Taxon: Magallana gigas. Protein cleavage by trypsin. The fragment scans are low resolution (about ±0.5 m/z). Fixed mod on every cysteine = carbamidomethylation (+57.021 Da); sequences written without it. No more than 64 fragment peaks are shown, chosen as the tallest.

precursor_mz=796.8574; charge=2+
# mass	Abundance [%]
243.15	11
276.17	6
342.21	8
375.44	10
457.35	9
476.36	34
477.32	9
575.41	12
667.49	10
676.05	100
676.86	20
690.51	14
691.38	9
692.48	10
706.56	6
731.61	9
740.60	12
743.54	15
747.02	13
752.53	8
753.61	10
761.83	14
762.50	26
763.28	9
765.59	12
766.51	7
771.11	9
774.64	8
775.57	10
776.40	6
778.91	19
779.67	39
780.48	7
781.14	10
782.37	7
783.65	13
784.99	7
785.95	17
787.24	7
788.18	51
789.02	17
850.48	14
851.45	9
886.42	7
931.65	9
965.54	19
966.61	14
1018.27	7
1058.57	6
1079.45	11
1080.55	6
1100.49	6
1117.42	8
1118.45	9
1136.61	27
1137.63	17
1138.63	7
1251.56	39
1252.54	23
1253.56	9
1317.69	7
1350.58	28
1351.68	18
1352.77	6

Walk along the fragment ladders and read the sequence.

The neutral mass of the precursor (m/z 796.8574, 2+) is 1591.700 Da.

Beginning at water plus a proton (19.018), read the y ions from the C-terminus:
y2 276.17: +257.15 = a gap, perhaps A + W, or C(+57.02) + P, or E + K/Q, or R + T
y3 375.44: +99.27 = V
y4 476.36: +100.92 = T
y5 575.41: +99.05 = V
y6 690.51: +115.10 = D
y7 850.48: +159.97 = C(+57.02)
y8 965.54: +115.06 = D
y9 1079.45: +113.91 = N
y10 1136.61: +57.16 = G
y11 1251.56: +114.95 = D
y12 1350.58: +99.02 = V
Intact peptide (MH+) less the final y ion: 242.13 = a gap, perhaps E + L/I, or K/Q + N

b series | from N-terminus | start H+ (1.007):
b2 243.15: +242.14 = a gap, perhaps E + L/I, or K/Q + N
b3 342.21: +99.06 = V
b4 457.35: +115.14 = D
b ion 743.54: +286.19 = a gap, not read here
b ion 1117.42: +373.88 = a gap, not read here
b ion 1317.69: +200.27 = a gap, perhaps A + E, or L/I + S, or T + V
MH+ - H2O - last b ion: 257.01 = a gap, perhaps A + W, or C(+57.02) + P, or E + K/Q, or R + T

What the steps support is <242.14>VDGNDCDVTV<257.15>; they leave the rest open.

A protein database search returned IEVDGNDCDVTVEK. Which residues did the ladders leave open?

242.14 Da is IE, whose residues add up to 242.127.
257.15 Da is EK, whose residues add up to 257.138.
Its calculated mass is 1591.704 Da, and the precursor gives 1591.700.

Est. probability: 0.99
Marked peaks: y12++ (676.05) | parent-H2O++ (788.18) | y11 (1251.56) | y4 (476.36) | y12 (1350.58) | y10 (1136.61) | y11 isotope (1252.54) | y8 (965.54) | y12 isotope (1351.68) | y10 isotope (1137.63) | b7 (743.54) | y7 (850.48) | y8 isotope (966.61) | y6 (690.51) | y5 (575.41) | y13++ (740.60) | b2 (243.15) | y9 (1079.45) | y3 (375.44) | b4 (457.35) | y4 isotope (477.32) | y7 isotope (851.45) | b10 (1117.42) | b3 (342.21) | b12 (1317.69) | b8-NH3 (886.42) | b10-NH3 (1100.49) | y2 (276.17) | y9 isotope (1080.55)